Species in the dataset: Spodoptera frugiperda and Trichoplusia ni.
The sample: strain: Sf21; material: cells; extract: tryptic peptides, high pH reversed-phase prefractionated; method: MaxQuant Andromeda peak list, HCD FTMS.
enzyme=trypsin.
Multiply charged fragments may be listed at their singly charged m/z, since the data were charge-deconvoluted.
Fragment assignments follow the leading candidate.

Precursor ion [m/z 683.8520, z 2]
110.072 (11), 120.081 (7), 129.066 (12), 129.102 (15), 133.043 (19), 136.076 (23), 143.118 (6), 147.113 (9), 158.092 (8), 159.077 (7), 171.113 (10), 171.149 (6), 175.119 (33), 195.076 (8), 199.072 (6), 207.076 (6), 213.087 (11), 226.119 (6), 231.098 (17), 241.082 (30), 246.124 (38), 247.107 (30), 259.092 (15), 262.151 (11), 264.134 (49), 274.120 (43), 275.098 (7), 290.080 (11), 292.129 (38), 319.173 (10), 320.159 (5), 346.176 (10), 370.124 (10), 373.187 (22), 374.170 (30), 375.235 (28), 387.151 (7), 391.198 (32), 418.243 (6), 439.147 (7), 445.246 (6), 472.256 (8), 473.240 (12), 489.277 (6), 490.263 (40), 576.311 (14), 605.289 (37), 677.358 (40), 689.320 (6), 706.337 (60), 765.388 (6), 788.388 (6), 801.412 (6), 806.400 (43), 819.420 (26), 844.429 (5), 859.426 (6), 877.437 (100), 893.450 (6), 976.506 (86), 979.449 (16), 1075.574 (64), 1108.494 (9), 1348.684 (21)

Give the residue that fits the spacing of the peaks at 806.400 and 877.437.
Taking the difference yields 71.037, in agreement with alanine (A), residue mass 71.037.

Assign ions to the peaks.
y1 +R = 175.12, y2 +S = 262.15, y3 +G = 319.17, y4 +V = 418.24, y5 +A = 489.28, y6 +S = 576.31, y7 +T = 677.36, y8 +E = 806.40, y9 +A = 877.44, y10 +V = 976.51, y11 +V = 1075.57, b2 +QY = 292.13, b3 +V = 391.20, b4 +V = 490.26, y1-NH3 = 158.09, y8-H2O = 788.39, y9-H2O = 859.43, b2-H2O = 274.12, b3-H2O = 373.19, b3-NH3 = 374.17, b4-H2O = 472.26, b4-NH3 = 473.24, a2 = 264.13, VA-CO internal = 143.12, SA internal = 159.08, VA internal = 171.11, ET-H2O internal = 213.09, ET internal = 231.10, imm Y = 136.08

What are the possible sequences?
QYVVAETSAVGSR, probability 99%

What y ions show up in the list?
y1, y2, y3, y4, y5, y6, y7, y8, y9, y10 and y11.

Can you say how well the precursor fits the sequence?
Taking 683.8517 as the calculated m/z, the error equals +0.4 ppm.

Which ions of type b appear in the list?
b2, b3 and b4.